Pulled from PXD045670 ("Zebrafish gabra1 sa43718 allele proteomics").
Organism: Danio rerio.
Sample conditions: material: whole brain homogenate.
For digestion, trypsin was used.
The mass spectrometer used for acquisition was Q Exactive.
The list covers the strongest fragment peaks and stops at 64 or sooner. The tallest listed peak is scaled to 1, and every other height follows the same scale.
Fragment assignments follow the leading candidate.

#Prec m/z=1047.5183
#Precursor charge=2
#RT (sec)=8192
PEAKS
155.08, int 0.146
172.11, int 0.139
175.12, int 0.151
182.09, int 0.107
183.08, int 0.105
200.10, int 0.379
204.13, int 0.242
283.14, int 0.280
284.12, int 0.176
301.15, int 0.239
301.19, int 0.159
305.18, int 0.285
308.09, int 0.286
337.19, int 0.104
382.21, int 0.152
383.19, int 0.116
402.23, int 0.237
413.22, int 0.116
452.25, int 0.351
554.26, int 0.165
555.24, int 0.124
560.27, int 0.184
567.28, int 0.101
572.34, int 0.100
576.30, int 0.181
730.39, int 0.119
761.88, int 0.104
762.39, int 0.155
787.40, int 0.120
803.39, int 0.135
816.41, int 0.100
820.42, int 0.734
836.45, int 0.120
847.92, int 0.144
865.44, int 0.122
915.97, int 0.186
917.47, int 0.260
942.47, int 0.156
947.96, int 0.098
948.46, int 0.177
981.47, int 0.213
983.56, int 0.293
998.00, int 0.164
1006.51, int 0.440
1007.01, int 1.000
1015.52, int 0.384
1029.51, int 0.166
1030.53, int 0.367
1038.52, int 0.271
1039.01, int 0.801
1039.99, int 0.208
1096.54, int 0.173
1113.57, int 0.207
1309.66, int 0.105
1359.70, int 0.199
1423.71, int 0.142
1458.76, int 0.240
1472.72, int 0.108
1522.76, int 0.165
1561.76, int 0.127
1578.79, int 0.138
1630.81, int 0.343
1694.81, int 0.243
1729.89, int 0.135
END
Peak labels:
  204.13 y(2) +GK
  305.18 y(3) +T
  452.25 y(4) +F
  567.28 y(5) +D
  981.47 y(9)
  1309.66 y(12) +TAR
  1423.71 y(13) +N
  1522.76 y(14) +V
  761.88 y(14)++
  1694.81 y(16) +GD
  847.92 y(16)++
  947.96 y(18)++ +TV
  200.10 b(2) +QA
  301.15 b(3) +T
  1113.57 b(11)
  820.42 y(8)-CH4SO
  917.47 y(9)-CH4SO
  1359.70 y(13)-CH4SO
  1458.76 y(14)-CH4SO
  1630.81 y(16)-CH4SO
  1729.89 y(17)-CH4SO
  915.97 y(18)-CH4SO++
  182.09 b(2)-H2O
  183.08 b(2)-NH3
  283.14 b(3)-H2O
  284.12 b(3)-NH3
  382.21 b(4)-H2O
  383.19 b(4)-NH3
  554.26 b(6)-H2O
  555.24 b(6)-NH3
  1096.54 b(11)-NH3
  1578.79 b(16)-CH4SO
  172.11 a(2)
  1015.52 p-CH4SO++
  1038.52 p-H2O++
  1039.01 p-NH3++
  155.08 int PG
  762.39 y(14)++ iso1
  948.46 y(18)++ iso1
Sequences that fit:
  QATVGDVNTARPGM(ox)LDFTGK	99%
Modified residues: oxidation on M14 | Formula: C88H144N26O31S | Theoretical neutral mass: 2093.0212 Da | Mass error: +0.4 ppm | Share of listed intensity explained: 62% | Bonds covered: 11 of 19 | Protein's organism: Danio rerio | Measured neutral mass: 2093.022 Da | Order taken from the database: Q1-A2, G5-D6, T9-R11, P12-L15, G19-K20